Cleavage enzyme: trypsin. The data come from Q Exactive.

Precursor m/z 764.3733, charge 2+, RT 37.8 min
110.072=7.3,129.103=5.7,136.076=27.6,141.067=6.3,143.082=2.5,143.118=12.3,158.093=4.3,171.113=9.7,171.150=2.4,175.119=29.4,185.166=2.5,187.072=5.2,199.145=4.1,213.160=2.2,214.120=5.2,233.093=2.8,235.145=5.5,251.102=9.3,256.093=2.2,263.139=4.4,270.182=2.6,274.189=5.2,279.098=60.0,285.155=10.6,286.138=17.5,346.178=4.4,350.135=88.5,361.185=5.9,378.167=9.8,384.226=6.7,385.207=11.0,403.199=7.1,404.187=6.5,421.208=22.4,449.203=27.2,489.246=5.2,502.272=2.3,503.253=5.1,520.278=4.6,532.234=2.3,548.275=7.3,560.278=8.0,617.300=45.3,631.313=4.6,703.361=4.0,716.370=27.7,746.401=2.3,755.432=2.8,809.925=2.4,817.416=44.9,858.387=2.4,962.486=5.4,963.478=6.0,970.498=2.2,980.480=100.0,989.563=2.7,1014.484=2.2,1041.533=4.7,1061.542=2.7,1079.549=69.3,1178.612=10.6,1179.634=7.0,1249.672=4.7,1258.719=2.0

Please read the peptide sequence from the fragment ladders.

In neutral form, the 2+ precursor at m/z 764.3733 has a mass of 1526.732 Da.

The y series is read from the C-terminus and starts from water plus a proton (19.018):
y1 175.119: +156.101 = R
y 361.185: +186.066 = a gap that could be W, or A + D, or E + G
y 489.246: +128.061 = Q
y 560.278: +71.032 = A
y 617.300: +57.022 = G
y 716.370: +99.070 = V
y 817.416: +101.046 = T
y 980.480: +163.064 = Y
y 1079.549: +99.069 = V
y 1178.612: +99.063 = V
Last y ion to whole peptide (MH+): 349.13 = a gap that could be W + Y

The b series is read from the N-terminus and starts from a proton (1.007):
b2 279.098: +278.091 = a gap that could be D + Y, or F + M, or M + M(+15.99)
b3 350.135: +71.037 = A
b4 449.203: +99.068 = V
b5 548.275: +99.072 = V

Combined: [278.091 Da]AVVYTVGAQ[186.066 Da]R. These steps give only the mass of each gap.

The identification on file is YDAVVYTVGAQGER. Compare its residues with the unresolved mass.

The gap of 278.091 is YD, calculated 278.090.
The gap of 186.066 is GE, calculated 186.064.
Calculated mass 1526.737 Da; observed 1526.732 Da.

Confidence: near certain
Peak labels: {"175.119": "y1", "361.185": "y3", "489.246": "y4", "560.278": "y5", "617.300": "y6", "716.370": "y7", "817.416": "y8", "980.480": "y9", "1079.549": "y10", "1178.612": "y11", "279.098": "b2", "350.135": "b3", "449.203": "b4", "548.275": "b5", "158.093": "y1-NH3", "1061.542": "y10-H2O", "251.102": "a2", "421.208": "a4", "520.278": "a5", "143.118": "internal AV-CO", "171.113": "internal AV", "171.150": "internal VV-CO", "187.072": "internal DA", "199.145": "internal VV", "235.145": "internal VY-CO", "263.139": "internal VY", "270.182": "internal AVV", "286.138": "internal DAV", "385.207": "internal DAVV", "136.076": "Imm-Y"}